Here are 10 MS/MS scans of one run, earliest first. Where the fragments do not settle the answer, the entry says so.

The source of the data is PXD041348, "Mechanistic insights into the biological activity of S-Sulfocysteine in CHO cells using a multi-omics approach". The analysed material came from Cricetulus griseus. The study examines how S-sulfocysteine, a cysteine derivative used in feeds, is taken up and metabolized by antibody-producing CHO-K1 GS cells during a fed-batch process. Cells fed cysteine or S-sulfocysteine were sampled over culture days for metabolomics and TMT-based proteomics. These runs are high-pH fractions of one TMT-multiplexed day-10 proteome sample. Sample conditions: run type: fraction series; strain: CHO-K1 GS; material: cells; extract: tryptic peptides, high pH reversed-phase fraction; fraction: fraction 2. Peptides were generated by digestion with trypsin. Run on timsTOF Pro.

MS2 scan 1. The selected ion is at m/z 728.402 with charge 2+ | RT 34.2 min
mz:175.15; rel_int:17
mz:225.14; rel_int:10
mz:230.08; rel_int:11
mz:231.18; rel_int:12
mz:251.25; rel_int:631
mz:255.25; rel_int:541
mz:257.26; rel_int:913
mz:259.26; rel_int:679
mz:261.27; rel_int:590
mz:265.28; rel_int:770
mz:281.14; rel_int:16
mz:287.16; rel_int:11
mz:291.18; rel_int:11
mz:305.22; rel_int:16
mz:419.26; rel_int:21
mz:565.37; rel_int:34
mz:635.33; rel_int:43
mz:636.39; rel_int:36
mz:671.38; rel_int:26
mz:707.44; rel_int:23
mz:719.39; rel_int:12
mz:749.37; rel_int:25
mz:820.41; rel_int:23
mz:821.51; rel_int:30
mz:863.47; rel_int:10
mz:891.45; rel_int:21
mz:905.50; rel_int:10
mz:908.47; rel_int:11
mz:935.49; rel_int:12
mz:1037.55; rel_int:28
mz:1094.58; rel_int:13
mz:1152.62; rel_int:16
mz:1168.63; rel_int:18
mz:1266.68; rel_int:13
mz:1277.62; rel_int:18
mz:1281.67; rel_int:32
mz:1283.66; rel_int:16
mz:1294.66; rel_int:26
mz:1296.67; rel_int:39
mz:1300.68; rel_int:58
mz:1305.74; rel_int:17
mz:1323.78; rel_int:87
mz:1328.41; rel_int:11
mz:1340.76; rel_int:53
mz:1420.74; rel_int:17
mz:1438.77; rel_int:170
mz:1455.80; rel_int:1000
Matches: {"[+304.2071]-NTDNAAK[+304.2071]N": 0.85}
Modifications: a TMTpro tag on the N-terminus and a TMTpro tag on K7; Molecular formula: C48[13C]14H104N14[15N]4O21; Calculated mass: 1454.7975 Da; Cleavages seen: 6 of 7; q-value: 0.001; Precursor neutral mass: 1454.789 Da; Termini: one end was not made by the enzyme
Labelled peaks:
y2+: 565.37
y3+: 636.39
y4+: 707.44
y7+: 1037.55
b1+: 419.26
b3+: 635.33
b4+: 749.37
b5+: 820.41
b6+: 891.45
b7+: 1323.78
b7-H2O+: 1305.74
precursor+: 1455.80

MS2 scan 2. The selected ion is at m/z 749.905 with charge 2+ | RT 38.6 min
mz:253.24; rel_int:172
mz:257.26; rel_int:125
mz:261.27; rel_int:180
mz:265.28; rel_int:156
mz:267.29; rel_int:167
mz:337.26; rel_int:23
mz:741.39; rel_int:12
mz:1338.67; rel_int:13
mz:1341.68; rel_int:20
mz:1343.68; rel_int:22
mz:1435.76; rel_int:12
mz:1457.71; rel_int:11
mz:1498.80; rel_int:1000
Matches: {"[+304.2071]-GQGGAGPVGGQGPR": 0.60}
Precursor neutral mass: 1497.795 Da
Labelled peaks:
precursor-NH3++: 741.39
precursor+: 1498.80

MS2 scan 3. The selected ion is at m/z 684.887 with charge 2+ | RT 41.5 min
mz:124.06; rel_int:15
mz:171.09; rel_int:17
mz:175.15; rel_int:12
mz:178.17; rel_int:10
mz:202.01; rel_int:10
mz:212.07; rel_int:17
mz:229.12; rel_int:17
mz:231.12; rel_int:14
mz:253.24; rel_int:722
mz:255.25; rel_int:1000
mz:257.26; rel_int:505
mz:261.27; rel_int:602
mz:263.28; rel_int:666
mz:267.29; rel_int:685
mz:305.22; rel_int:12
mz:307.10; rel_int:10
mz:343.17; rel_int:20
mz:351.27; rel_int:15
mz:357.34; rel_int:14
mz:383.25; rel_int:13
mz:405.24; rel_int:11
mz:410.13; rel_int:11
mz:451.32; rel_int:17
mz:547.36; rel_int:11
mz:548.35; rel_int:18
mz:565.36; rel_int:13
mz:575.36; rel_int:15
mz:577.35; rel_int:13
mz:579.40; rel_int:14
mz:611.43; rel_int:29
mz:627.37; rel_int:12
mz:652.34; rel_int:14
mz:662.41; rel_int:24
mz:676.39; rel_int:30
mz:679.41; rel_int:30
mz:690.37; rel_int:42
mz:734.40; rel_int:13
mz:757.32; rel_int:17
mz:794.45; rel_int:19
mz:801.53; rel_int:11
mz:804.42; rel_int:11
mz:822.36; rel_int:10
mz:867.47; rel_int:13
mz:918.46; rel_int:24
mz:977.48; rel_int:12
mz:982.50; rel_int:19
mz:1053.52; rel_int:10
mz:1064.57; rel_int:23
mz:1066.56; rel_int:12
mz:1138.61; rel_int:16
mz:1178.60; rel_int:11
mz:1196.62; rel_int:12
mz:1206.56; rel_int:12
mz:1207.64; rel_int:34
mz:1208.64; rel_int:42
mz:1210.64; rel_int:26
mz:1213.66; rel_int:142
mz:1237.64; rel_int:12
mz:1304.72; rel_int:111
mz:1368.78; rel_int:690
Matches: {"[+304.2071]-NGVDNNK[+304.2071]": 0.50}
Precursor neutral mass: 1367.759 Da
Labelled peaks:
y1+: 451.32
y2+: 565.36
y3+: 679.41
y4+: 794.45
b3+: 575.36
b4+: 690.37
b5+: 804.42
b6+: 918.46
precursor+: 1368.78

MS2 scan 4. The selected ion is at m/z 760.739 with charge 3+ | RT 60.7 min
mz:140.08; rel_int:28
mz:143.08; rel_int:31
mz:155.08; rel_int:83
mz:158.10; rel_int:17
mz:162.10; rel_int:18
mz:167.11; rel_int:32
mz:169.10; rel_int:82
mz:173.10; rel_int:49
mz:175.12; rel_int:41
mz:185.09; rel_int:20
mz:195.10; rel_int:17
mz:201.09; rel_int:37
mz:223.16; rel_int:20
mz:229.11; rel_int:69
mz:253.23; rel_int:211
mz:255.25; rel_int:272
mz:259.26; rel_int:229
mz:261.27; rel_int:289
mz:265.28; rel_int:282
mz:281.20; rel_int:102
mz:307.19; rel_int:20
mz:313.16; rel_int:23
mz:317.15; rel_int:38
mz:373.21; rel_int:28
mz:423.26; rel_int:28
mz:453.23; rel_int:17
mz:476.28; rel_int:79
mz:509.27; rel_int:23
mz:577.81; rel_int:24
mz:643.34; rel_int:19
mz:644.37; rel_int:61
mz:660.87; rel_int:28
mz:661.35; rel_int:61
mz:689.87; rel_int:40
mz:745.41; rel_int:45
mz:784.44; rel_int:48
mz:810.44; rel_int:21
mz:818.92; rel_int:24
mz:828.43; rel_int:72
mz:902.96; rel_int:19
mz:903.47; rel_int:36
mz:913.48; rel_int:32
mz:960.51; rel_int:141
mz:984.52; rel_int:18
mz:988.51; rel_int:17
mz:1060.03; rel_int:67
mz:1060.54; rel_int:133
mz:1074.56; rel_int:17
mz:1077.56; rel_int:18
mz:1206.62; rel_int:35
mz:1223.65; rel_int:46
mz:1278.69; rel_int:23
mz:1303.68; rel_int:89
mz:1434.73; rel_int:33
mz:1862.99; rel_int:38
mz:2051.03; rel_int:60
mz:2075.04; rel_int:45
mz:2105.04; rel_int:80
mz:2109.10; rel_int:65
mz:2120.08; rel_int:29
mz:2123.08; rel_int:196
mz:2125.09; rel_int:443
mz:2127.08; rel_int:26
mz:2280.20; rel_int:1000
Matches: {"[+304.2071]-GGGPATTGGPPAAAEEVQRPR": 0.90}
Modifications: a TMTpro tag on the N-terminus; Molecular formula: C90[13C]7H159N29[15N]2O32; Calculated mass: 2279.1943 Da; Cleavages seen: 11 of 20; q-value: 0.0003; Precursor neutral mass: 2279.195 Da; Termini: one end was not made by the enzyme
Labelled peaks:
y1+: 175.12
y6+: 784.44
y7+: 913.48
y8+: 984.52
y11+: 1223.65
y14+: 1434.73
y16++: 818.92
y18++: 902.96
b3+: 476.28
b5+: 644.37
b6+: 745.41
b8+: 903.47
b9+: 960.51
y11-NH3+: 1206.62
y12-NH3+: 1303.68
b13-H2O+: 1278.69
precursor+: 2280.20

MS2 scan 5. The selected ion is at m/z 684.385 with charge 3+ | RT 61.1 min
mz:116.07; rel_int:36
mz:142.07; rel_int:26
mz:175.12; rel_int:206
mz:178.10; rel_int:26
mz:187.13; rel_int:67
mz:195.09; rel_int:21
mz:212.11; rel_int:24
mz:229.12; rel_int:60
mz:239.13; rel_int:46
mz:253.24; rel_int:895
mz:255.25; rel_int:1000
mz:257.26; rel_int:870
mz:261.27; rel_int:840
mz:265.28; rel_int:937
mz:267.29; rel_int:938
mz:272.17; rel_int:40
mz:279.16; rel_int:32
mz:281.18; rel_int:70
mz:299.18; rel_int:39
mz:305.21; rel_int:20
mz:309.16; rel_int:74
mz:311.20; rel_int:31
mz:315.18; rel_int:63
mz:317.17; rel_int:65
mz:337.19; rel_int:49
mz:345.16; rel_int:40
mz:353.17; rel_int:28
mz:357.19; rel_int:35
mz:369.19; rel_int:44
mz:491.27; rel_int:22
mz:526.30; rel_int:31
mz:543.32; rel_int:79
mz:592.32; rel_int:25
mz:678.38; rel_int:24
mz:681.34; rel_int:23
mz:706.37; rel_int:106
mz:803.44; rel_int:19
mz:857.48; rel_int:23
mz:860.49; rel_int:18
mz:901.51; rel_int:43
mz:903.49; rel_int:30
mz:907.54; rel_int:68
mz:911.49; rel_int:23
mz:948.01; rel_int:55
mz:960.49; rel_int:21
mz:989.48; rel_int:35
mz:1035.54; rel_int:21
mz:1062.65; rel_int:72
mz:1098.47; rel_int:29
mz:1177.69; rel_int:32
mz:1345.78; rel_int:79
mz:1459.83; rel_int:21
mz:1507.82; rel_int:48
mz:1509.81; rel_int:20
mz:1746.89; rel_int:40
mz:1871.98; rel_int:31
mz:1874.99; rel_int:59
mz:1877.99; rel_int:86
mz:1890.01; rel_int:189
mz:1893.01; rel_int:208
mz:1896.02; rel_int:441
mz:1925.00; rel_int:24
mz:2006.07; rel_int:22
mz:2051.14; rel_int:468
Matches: {"[+304.2071]-GETNPADSK[+304.2071]PGTIR": 0.90}
Modifications: a TMTpro tag on the N-terminus and a TMTpro tag on K9; Molecular formula: C75[13C]14H149N21[15N]4O29; Calculated mass: 2050.1304 Da; Cleavages seen: 8 of 13; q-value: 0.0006; Precursor neutral mass: 2050.133 Da; Termini: one end was not made by the enzyme
Labelled peaks:
y1+: 175.12
y5+: 543.32
y7+: 1062.65
y8+: 1177.69
y10+: 1345.78
y11+: 1459.83
b2+: 491.27
b3+: 592.32
b4+: 706.37
b7+: 989.48
b10++: 803.44
y5-NH3+: 526.30
b12-NH3+: 1746.89
precursor-H2O+++: 678.38
precursor+: 2051.14
tag ion: 305.21

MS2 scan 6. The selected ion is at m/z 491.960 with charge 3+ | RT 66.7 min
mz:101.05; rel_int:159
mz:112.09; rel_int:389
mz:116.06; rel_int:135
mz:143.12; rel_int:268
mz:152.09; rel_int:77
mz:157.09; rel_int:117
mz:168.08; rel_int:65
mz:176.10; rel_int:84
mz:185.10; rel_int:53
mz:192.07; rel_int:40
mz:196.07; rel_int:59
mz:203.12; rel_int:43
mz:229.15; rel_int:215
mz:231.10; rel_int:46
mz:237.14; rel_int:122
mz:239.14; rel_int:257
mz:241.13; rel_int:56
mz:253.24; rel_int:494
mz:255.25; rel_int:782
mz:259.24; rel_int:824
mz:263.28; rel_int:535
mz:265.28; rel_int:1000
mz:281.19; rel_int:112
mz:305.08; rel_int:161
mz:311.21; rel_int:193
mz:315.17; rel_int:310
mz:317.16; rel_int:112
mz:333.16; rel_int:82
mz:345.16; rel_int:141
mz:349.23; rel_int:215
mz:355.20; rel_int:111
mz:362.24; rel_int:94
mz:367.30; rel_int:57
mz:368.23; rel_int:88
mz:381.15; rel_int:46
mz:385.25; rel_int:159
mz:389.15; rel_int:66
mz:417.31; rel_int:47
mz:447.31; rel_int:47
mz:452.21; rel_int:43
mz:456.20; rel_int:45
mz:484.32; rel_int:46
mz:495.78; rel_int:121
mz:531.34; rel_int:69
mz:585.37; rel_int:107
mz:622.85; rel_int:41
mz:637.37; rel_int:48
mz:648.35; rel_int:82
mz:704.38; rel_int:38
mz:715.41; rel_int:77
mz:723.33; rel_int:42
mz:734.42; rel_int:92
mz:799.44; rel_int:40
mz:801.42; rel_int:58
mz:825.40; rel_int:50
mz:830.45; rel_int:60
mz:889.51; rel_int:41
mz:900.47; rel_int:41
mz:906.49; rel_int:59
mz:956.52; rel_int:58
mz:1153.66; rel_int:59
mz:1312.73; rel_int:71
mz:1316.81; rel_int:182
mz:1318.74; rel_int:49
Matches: {"[+304.2071]-GIREETVPLR": 0.55}
Precursor neutral mass: 1472.858 Da
Labelled peaks:
y3+: 385.25
y4+: 484.32
y5+: 585.37
b1+: 362.24
b5+: 889.51
b6++: 495.78
y3-NH3+: 368.23
Imm-R-NH3: 112.09

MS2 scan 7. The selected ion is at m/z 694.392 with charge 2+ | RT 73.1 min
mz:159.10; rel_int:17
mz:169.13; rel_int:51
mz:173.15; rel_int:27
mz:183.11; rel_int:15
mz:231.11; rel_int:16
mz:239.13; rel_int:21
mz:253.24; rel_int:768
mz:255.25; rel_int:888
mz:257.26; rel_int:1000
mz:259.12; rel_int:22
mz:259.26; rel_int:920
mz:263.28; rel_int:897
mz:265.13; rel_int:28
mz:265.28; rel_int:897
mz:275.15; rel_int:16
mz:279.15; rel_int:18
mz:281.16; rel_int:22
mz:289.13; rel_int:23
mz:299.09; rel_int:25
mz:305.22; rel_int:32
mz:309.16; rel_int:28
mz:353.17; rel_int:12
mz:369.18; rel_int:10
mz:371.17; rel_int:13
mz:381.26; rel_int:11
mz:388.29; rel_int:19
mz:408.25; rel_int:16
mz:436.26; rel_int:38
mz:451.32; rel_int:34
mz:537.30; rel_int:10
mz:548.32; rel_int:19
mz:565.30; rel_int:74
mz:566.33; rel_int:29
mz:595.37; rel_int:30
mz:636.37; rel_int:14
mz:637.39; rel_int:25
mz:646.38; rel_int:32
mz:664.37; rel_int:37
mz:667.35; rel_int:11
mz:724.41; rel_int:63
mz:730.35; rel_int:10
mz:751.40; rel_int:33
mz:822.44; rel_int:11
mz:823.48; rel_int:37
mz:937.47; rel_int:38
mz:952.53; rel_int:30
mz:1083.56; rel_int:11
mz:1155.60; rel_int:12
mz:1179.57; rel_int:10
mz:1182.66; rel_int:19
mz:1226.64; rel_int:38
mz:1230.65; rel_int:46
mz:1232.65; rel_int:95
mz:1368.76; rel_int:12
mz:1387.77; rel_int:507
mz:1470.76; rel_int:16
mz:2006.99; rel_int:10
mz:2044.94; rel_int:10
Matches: {"[+304.2071]-MEVSADK[+304.2071]": 0.85}
Modifications: a TMTpro tag on the N-terminus and a TMTpro tag on K7; Molecular formula: C47[13C]14H104N10[15N]4O19S; Calculated mass: 1386.7674 Da; Cleavages seen: 6 of 6; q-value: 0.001; Precursor neutral mass: 1386.769 Da; Termini: one end was not made by the enzyme
Labelled peaks:
y1+: 451.32
y3+: 637.39
y4+: 724.41
y5+: 823.48
y6+: 952.53
b1+: 436.26
b2+: 565.30
b3+: 664.37
b4+: 751.40
b5+: 822.44
b6+: 937.47
a2+: 537.30
a3+: 636.37
precursor+: 1387.77

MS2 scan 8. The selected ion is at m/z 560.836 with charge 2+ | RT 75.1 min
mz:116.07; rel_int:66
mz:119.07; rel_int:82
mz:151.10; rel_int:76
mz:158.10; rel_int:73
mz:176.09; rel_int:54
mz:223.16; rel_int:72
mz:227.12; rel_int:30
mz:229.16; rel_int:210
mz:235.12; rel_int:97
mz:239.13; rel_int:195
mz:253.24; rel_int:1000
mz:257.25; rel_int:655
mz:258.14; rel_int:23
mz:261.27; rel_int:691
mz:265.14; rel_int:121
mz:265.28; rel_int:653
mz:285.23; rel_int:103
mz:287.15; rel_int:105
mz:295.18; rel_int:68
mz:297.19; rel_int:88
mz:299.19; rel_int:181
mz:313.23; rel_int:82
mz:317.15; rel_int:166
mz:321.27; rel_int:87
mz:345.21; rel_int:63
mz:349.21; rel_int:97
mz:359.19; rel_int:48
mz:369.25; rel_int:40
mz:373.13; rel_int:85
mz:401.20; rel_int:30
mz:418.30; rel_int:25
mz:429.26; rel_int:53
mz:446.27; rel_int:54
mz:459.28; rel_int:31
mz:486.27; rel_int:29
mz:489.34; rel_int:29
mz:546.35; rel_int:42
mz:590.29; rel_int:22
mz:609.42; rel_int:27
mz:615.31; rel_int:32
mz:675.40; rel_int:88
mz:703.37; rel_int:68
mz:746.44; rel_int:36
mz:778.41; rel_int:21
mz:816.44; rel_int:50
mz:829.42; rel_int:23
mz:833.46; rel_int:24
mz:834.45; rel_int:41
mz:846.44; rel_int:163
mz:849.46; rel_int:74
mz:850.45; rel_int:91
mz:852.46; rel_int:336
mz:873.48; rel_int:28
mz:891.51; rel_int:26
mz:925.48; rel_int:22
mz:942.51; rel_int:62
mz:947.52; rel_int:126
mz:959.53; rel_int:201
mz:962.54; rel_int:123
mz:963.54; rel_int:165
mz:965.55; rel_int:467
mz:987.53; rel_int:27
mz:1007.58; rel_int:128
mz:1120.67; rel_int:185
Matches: {"[+304.2071]-IAGEASRL": 0.75}
Precursor neutral mass: 1119.657 Da
Labelled peaks:
y4+: 446.27
y7+: 703.37
b1+: 418.30
b2+: 489.34
b3+: 546.35
b4+: 675.40
b5+: 746.44
b6+: 833.46
y6-NH3+: 615.31
b7-H2O++: 486.27
precursor+: 1120.67

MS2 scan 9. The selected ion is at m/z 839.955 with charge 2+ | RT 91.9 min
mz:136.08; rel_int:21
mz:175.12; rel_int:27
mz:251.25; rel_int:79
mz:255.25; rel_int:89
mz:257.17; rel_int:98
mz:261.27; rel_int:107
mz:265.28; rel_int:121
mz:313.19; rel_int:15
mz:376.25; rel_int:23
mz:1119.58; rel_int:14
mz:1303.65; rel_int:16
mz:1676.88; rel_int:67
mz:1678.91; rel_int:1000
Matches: {"[+304.2071]-APSPSNGAELLYR": 0.90}
Modifications: a TMTpro tag on the N-terminus; Molecular formula: C68[13C]7H120N18[15N]2O23; Calculated mass: 1677.9011 Da; Cleavages seen: 3 of 12; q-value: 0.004; Precursor neutral mass: 1677.895 Da; Termini: one end was not made by the enzyme
Labelled peaks:
y1+: 175.12
y10+: 1119.58
y12+: 1303.65
b1+: 376.25
precursor+: 1678.91
Imm-Y: 136.08

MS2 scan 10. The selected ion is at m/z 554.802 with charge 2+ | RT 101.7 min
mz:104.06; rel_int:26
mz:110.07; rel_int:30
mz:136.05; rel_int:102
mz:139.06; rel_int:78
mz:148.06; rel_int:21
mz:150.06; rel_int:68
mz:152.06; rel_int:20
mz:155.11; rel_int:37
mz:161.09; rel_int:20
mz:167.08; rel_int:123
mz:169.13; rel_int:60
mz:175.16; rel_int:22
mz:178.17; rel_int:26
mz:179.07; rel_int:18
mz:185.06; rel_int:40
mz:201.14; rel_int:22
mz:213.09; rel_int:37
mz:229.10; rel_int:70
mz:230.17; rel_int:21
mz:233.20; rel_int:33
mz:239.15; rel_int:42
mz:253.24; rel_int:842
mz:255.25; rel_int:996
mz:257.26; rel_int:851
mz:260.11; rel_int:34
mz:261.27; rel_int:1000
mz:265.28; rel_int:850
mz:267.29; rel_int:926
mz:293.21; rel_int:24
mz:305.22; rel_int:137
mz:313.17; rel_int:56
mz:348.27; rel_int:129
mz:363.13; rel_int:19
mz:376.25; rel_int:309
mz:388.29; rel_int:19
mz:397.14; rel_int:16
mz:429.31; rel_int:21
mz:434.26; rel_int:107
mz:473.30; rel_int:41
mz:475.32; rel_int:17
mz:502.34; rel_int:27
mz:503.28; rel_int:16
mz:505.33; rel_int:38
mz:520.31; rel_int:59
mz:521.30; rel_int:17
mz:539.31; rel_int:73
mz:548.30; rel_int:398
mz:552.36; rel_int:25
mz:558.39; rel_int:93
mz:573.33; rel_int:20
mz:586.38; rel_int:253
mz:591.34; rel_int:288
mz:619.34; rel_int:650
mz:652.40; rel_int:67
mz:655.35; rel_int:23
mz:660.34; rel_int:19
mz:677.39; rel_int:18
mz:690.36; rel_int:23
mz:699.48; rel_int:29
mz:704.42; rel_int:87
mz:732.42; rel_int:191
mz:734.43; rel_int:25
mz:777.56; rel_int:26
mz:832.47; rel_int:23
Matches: {"[+304.2071]-ENALVQM": 0.90}
Modifications: a TMTpro tag on the N-terminus; Molecular formula: C41[13C]7H82N10[15N]2O15S; Calculated mass: 1107.5919 Da; Cleavages seen: 5 of 6; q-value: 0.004; Precursor neutral mass: 1107.589 Da; Termini: one end was not made by the enzyme
Labelled peaks:
y1+: 150.06
b1+: 434.26
b2+: 548.30
b3+: 619.34
b4+: 732.42
y2-H2O+: 260.11
a3+: 591.34
a4+: 704.42